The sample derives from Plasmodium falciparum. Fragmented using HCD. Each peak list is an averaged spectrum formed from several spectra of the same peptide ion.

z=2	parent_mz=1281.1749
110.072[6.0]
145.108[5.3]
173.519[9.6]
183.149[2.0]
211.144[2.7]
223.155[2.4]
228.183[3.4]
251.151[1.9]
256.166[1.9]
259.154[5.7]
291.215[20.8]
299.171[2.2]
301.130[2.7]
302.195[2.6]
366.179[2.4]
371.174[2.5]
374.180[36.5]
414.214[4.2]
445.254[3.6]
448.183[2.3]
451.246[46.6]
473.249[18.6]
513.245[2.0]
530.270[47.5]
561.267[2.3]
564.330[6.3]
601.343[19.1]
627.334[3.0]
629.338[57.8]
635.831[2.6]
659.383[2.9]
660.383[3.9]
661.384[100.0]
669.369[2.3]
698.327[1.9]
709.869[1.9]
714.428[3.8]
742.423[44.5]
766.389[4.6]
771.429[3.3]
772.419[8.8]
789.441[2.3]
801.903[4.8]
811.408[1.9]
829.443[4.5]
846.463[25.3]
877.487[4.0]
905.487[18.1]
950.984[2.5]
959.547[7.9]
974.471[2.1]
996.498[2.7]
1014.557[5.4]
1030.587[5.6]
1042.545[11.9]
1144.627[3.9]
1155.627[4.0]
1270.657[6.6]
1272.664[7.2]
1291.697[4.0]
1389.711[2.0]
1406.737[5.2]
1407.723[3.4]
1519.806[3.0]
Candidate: [+144.1021]-NDVGVLYHLDFNALGQPLC[+57.0215]K[+144.1021]
Probability: 99%
Modified residues: an iTRAQ 4-plex tag on the N-terminus, carbamidomethylation on C19 and an iTRAQ 4-plex tag on K20
Formula: C110[13C]6H181N29[15N]2O32S
Share of listed intensity explained: 92%
Stretches of unproven order: none
Fragment matches:
- imm H, 110.072
- cleaved tag, 145.108
- PL-CO internal, 183.149
- PL internal, 211.144
- HL-CO internal, 223.155
- HL internal, 251.151
- VGV internal, 256.166
- b1, 259.154
- y1, 291.215
- NAL internal, 299.171
- YH internal, 301.130
- HLD internal, 366.179
- PLC[+57.0215] internal, 371.174
- b2, 374.180
- LYH internal, 414.214
- a3, 445.254
- DFNA internal, 448.183
- y2, 451.246
- b3, 473.249
- b4-NH3, 513.245
- b4, 530.270
- y3, 564.330
- a5, 601.343
- b5, 629.338
- b10++, 635.831
- y4, 661.384
- a6, 714.428
- b6, 742.423
- b12++, 766.389
- y5-NH3, 772.419
- y5, 789.441
- b13++, 801.903
- y6-NH3, 829.443
- y6, 846.463
- a7, 877.487
- b7, 905.487
- b16++, 950.984
- y7, 959.547
- a8, 1014.557
- y8, 1030.587
- b8, 1042.545
- y9, 1144.627
- b9, 1155.627
- b10, 1270.657
- p-NH3++, 1272.664
- y10, 1291.697
- y12, 1519.806